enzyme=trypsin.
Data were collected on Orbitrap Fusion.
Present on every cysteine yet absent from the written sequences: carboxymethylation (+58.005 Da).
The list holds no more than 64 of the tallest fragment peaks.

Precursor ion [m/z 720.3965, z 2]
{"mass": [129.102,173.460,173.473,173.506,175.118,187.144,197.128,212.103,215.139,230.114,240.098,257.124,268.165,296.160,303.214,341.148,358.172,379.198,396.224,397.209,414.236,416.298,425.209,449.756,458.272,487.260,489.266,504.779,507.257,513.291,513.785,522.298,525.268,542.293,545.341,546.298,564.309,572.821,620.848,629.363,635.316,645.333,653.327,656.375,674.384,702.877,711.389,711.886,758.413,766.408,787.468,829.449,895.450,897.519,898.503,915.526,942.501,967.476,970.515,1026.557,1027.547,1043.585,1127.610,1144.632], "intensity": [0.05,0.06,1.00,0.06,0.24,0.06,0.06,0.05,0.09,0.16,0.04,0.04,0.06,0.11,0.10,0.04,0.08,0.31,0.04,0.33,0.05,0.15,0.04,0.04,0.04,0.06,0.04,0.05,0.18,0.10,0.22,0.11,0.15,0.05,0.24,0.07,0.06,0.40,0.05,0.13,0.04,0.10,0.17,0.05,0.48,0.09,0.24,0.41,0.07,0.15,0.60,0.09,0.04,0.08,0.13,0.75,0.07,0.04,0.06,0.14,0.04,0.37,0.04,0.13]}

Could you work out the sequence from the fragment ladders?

Given a precursor m/z of 720.3965 and a charge of 2+, the neutral mass equals 1438.778 Da.

In the y series, reading runs from the C-terminus and begins at water plus a proton (19.018):
y1 175.118: +156.100 = R
y2 303.214: +128.096 = K
y3 416.298: +113.084 = L/I
y4 545.341: +129.043 = E
y5 674.384: +129.043 = E
y6 787.468: +113.084 = L/I
y7 915.526: +128.058 = Q
y8 1043.585: +128.059 = Q
y9 1144.632: +101.047 = T
Last y ion to whole peptide (MH+): 295.15 = residues not identified by this step

Take a proton (1.007) as the start and read the b series from the N-terminus:
b 296.160: +295.153 = residues not identified by this step
b 397.209: +101.049 = T
b 525.268: +128.059 = Q
b 653.327: +128.059 = Q
b 766.408: +113.081 = L/I
b 895.450: +129.042 = E

Sequence with mass gaps: (295.153 Da)TQQLEELKR. Mass does not tell L from I, so L stands for either.

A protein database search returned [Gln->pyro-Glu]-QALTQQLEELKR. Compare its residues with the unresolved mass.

295.153: [Gln->pyro-Glu]-QAL, 295.153 by calculation
The whole peptide comes to 1438.778 Da, against 1438.778 measured.

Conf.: 99%
Marked peaks:
y(1): 175.118
y(2): 303.214
y(3): 416.298
y(4): 545.341
y(5): 674.384
y(6): 787.468
y(7): 915.526
y(7)(2+): 458.272
y(8): 1043.585
y(8)(2+): 522.298
y(9): 1144.632
y(9)(2+): 572.821
y(10)(2+): 629.363
b(3): 296.160
b(4): 397.209
b(5): 525.268
b(6): 653.327
b(7): 766.408
b(8): 895.450
y(5)-H2O: 656.375
y(7)-H2O: 897.519
y(7)-NH3: 898.503
y(7)-NH3(2+): 449.756
y(8)-NH3: 1026.557
y(8)-H2O(2+): 513.291
y(8)-NH3(2+): 513.785
y(9)-NH3: 1127.610
y(9)-NH3(2+): 564.309
y(10)-NH3(2+): 620.848
b(4)-H2O: 379.198
b(5)-H2O: 507.257
b(6)-H2O: 635.316
a(3): 268.165
precursor-H2O(2+): 711.389
precursor-NH3(2+): 711.886
int LT-CO: 187.144
int LT-H2O: 197.128
int TQ-H2O: 212.103
int LT: 215.139
int TQ: 230.114
int QQ: 257.124
int TQQ: 358.172
int ALTQ: 414.236